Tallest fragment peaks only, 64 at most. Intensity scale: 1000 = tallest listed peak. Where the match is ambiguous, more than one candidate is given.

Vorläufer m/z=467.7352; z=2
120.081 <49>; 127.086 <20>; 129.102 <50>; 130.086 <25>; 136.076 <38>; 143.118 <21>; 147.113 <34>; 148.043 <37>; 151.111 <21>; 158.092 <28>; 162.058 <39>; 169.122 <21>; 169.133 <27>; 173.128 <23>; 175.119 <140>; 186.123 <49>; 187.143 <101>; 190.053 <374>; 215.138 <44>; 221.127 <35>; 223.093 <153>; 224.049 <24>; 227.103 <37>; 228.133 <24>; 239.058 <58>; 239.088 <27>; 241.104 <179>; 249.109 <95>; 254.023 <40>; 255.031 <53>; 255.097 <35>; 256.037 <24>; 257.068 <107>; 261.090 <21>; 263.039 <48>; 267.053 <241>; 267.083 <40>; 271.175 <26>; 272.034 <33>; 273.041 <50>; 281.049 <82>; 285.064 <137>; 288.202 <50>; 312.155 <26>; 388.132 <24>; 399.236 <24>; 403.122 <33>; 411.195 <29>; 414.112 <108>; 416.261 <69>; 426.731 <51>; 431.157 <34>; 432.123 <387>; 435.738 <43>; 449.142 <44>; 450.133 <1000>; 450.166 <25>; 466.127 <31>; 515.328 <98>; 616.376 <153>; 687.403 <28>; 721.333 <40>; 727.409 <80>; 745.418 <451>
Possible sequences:
1. [Acetyl]-M[Oxidation]ETVQLR 99%
Formula: C38H67N11O14S | Matched intensity: 29% | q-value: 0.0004 | Source protein: Serine/threonine-protein kinase 4 (STK4, Q13043) | Taxon: Homo sapiens | Order not fixed by the main ion series: none
Fragment assignments: y6 at 745.418; b1 at 190.053; y5 at 616.376; y1 at 175.119; y4 at 515.328; y6-18 at 727.409; y3 at 416.261; y2 at 288.202; prec-64^2 at 435.738; a1 at 162.058; b2-64 at 255.097; y1-17 at 158.092; y2-17 at 271.175; y3-17 at 399.236

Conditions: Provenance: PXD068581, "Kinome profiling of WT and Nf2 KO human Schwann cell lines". Organism: Homo sapiens. Recorded for this sample: strain: hTERT ipn02.3 2lambda Schwann cell line; material: cultured Schwann cells; genotype: NF2 knockout; clone: NF2 knockout clone 3; medium: DMEM with 10% fetal bovine serum; extract: multiplexed kinase inhibitor bead (MIB) enrichment. Protease: trypsin. The peptide ions were fragmented by HCD; the mass spectrometer was Q Exactive HF.